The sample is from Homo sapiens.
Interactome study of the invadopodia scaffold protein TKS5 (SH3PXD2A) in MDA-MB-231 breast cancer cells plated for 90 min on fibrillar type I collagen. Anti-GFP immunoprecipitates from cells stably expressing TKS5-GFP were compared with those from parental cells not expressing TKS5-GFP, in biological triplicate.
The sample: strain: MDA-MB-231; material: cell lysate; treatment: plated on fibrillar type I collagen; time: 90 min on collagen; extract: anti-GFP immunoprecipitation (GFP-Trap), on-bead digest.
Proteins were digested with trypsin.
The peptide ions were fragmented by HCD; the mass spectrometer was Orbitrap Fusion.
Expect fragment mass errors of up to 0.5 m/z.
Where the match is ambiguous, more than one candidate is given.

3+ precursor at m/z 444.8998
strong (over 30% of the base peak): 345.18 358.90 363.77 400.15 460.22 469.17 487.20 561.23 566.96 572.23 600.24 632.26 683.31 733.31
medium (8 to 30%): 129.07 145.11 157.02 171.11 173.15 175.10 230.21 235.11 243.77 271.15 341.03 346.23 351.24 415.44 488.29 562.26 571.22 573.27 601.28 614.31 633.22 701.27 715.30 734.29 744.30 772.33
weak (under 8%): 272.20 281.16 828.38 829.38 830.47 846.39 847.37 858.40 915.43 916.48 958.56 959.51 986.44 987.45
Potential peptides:
* RNESLTATDGLR | very high, 99%
Modified residues: none
Elemental formula: C53H93N19O21
Precursor error: -1.3 ppm
Backbone bonds with an ion: 8 of 11
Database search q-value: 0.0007
Source protein: SH3 and PX domain-containing protein 2A (SH3PXD2A, Q5TCZ1)
Protein positions: 999-1010
Taxon: Homo sapiens
Stretches of unproven order: R1-E3, G10-L11
Interpreted peaks: 175.10 y1, 345.18 y3, 173.15 y3²⁺, 460.22 y4, 561.23 y5, 281.16 y5²⁺, 632.26 y6, 733.31 y7, 846.39 y8, 400.15 b3, 487.20 b4, 600.24 b5, 701.27 b6, 351.24 b6²⁺, 772.33 b7, 157.02 y1-H2O, 614.31 y6-H2O, 715.30 y7-H2O, 828.38 y8-H2O, 915.43 y9-H2O, 469.17 b4-H2O, 683.31 b6-H2O, 129.07 a1, 572.23 a5, 271.15 b2 or y2-NH3, 571.22 b11-NH3²⁺ or b11-H2O²⁺, 488.29 b4 13C, 562.26 y5 13C, 601.28 b5 13C, 633.22 y6 13C, 734.29 y7 13C, 829.38 y8-H2O 13C, 847.37 y8 13C, 916.48 y9-H2O 13C